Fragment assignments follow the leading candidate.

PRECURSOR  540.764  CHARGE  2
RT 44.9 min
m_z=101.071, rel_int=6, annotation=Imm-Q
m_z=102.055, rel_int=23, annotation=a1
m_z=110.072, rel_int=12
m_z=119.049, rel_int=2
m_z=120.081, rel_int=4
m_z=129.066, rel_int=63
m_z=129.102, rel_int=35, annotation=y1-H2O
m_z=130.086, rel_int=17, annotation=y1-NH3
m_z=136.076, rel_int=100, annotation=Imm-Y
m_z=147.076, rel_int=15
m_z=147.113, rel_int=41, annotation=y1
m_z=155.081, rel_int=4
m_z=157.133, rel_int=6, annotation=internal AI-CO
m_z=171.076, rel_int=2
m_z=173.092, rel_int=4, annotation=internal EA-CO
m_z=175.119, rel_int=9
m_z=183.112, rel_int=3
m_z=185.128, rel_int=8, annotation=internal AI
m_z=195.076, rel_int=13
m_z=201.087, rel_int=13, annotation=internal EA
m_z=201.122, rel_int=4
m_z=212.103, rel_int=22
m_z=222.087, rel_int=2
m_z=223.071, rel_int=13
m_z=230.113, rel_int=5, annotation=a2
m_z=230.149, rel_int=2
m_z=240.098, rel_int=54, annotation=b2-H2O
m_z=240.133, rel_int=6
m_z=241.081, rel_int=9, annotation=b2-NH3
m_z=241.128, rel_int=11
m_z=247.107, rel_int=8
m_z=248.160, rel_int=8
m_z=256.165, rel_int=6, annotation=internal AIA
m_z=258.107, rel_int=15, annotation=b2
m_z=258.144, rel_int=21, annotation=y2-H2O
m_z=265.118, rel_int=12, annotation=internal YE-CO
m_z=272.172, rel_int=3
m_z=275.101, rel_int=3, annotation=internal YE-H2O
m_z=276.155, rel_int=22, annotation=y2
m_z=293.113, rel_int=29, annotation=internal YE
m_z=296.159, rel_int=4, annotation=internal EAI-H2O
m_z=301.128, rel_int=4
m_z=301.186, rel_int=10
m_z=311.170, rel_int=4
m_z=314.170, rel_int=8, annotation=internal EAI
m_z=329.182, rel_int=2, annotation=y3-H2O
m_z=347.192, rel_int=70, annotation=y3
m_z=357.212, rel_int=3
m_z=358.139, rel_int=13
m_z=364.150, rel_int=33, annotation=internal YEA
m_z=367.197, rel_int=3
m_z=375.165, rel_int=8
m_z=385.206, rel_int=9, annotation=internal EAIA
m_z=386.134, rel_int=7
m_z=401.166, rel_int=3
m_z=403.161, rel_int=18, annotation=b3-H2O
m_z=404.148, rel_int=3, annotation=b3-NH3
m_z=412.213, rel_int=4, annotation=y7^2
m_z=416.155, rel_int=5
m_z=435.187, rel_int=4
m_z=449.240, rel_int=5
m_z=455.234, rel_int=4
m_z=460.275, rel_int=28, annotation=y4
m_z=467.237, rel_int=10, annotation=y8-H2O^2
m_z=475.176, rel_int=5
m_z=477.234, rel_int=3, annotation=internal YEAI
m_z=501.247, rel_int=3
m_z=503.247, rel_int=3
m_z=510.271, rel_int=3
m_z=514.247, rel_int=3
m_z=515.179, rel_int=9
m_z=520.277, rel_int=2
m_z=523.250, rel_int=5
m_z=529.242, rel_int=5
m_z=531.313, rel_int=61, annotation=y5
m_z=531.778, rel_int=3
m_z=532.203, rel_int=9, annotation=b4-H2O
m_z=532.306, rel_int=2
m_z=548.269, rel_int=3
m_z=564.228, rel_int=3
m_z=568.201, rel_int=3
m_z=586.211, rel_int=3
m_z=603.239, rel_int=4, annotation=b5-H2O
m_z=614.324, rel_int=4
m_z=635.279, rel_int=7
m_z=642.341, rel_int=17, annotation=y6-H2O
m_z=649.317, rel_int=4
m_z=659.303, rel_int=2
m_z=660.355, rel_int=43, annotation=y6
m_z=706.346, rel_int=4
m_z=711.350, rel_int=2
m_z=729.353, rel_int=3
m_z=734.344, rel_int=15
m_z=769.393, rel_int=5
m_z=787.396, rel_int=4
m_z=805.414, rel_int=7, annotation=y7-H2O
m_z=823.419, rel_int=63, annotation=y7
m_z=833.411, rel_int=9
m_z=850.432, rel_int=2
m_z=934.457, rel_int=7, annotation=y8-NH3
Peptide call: EQYEAIAEK
Match confidence: tentative, 50%
Alternative assignments: EQYEALAEK (tentative, 50%)
Leucine and isoleucine cannot be told apart here.
Observed mass: 1079.513 Da

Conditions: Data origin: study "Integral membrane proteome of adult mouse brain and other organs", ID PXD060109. The sample was obtained from Mus musculus. The sample: genotype: wild type; material: bladder; extract: integral membrane fraction (carbonate-extracted); time: adult. Proteolysis was carried out with trypsin.